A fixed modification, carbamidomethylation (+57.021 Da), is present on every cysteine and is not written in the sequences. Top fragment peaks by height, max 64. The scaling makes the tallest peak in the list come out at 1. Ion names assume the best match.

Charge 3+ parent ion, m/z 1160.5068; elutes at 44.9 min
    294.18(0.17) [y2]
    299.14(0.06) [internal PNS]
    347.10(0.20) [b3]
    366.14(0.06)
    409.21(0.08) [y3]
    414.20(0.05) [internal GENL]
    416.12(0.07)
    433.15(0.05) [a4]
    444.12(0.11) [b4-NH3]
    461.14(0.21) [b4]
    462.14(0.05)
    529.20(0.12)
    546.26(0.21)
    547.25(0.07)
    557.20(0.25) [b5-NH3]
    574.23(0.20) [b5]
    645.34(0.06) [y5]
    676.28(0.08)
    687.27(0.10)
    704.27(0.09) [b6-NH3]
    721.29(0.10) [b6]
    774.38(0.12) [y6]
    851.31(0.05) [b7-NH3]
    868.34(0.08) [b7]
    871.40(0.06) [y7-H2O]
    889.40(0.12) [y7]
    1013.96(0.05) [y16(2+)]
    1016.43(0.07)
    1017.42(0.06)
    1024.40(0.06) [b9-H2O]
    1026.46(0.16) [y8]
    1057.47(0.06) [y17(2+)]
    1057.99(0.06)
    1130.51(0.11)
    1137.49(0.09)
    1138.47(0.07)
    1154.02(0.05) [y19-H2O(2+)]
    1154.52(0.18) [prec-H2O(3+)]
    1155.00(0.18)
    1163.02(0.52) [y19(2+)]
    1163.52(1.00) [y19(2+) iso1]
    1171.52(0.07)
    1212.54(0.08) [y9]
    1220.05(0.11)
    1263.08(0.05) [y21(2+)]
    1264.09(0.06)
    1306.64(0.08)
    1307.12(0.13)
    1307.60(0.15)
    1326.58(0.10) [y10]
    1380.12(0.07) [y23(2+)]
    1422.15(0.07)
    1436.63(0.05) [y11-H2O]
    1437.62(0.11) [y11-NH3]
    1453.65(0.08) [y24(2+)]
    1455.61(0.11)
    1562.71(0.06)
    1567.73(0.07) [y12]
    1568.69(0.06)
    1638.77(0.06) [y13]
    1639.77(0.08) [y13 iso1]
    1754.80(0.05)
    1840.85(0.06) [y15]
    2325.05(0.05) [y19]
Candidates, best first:
1. CGENLFM[Oxidation]SSIPNSWSDAIQNWHDEVHDFK, 0.99
PTMs: oxidation on M7 | Error: +0.1 ppm | Intensity explained: 68% | Bonds covered: 20 of 28 | Order not fixed by the main ion series: C1-E3, S9-I10, P11-N12, S15-D16, I18-Q19, V25-H26, F28-K29

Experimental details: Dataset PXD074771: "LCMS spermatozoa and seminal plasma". The sample comes from Equus caballus. Recorded for this sample: material: seminal plasma. The proteins were cleaved with trypsin. Data were collected with HCD fragmentation on Q Exactive HF.